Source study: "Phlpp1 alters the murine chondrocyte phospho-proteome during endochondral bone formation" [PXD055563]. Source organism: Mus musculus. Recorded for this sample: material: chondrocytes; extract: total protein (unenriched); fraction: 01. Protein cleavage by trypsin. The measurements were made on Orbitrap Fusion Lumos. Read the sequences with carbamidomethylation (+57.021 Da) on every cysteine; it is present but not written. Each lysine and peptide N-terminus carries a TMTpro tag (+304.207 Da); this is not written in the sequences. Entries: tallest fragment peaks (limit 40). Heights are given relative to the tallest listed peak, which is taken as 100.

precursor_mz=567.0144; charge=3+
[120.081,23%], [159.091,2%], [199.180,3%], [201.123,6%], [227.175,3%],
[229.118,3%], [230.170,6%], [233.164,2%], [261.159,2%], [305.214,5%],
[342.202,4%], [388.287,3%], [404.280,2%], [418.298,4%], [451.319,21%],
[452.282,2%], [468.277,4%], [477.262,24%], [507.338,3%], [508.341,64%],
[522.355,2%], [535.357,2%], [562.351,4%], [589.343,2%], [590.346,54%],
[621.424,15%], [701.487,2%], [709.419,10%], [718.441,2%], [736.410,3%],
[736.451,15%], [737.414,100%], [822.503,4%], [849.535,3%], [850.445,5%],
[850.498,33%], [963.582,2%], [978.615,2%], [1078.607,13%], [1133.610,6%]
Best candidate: GDIFLLDLGK (0.99)
Modified residues: only the fixed ones | Chemical formula: C67[13C]14H133N13[15N]4O21 | Explained intensity: 89% | Bonds covered: 8 of 9 | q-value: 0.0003 | Taxon: Mus musculus | Observed mass: 1698.021 Da | Residues whose order the peaks leave open: G1-D2
Ion assignments: 120.08 imm. F, 199.18 LL-CO internal, 201.12 DI-CO internal, 227.18 LL internal, 229.12 DI internal, 233.16 IF-CO internal, 261.16 IF internal, 305.21 tag ion, 342.20 LLD internal, 451.32 y1, 477.26 b2, 508.34 y2, 562.35 a3, 590.35 b3, 621.42 y3, 709.42 a4, 718.44 y4-H2O, 736.45 y4, 737.41 b4, 822.50 a5, 849.54 y5, 850.50 b5, 963.58 b6, 1078.61 b7